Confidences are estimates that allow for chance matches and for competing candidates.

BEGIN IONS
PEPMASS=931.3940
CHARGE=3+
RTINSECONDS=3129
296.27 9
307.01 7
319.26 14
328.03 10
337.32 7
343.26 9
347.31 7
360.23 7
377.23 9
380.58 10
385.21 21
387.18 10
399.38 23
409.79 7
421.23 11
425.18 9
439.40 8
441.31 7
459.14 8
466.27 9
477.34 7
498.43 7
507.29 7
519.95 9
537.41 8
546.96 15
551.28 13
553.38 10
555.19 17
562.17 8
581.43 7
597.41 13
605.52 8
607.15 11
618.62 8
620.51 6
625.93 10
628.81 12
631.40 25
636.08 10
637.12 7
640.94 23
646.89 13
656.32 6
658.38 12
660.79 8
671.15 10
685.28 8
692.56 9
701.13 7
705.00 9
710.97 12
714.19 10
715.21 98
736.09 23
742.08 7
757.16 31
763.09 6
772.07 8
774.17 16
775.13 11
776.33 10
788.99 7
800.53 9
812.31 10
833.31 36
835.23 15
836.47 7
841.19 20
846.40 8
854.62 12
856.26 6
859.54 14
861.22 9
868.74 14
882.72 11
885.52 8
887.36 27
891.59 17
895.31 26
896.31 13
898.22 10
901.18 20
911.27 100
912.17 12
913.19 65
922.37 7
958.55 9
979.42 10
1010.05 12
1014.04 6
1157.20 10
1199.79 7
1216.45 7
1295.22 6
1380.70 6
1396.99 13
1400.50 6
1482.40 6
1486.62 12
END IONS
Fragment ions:
* 347.31 = y3+
* 715.21 = y7+
* 409.79 = y8++
* 519.95 = y10++
* 628.81 = y12++
* 498.43 = b4+
* 913.19 = b8+
* 705.00 = b13++
* 812.31 = b15++
* 895.31 = b8-H2O+
* 868.74 = y16++ or b16-H2O++
* 896.31 = b8-H2O+ isotope
Leading candidate: GYYNQSEAGSHTLQSMYGCDVGPDGR
Confidence: very high
PTMs: none
Calculated monoisotopic mass: 2791.1602 Da
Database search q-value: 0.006
Protein match: HLA class I histocompatibility antigen, B alpha chain (HLA-B, P01889)
Neutral mass: 2791.160 Da
Stretches of unproven order: G1-N4, Q5-A8, G9-L13, Y17-G18, D20-P23, D24-R26

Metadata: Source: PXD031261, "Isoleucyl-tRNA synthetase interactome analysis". The sample is from Homo sapiens. The study maps the interactome of isoleucyl-tRNA synthetase (IARS1/IleRS) to see how it associates with the multi-synthetase complex and other proteins. Flag-tagged wild-type IleRS, a C-terminal-deleted IleRS and the UNE-I domain alone were expressed in HEK293T cells and affinity-purified for mass spectrometry. The sample was digested using trypsin. Spectra were acquired by CID fragmentation; the instrument was Orbitrap Fusion Lumos. MS2 resolution: low (0.5 m/z tolerance).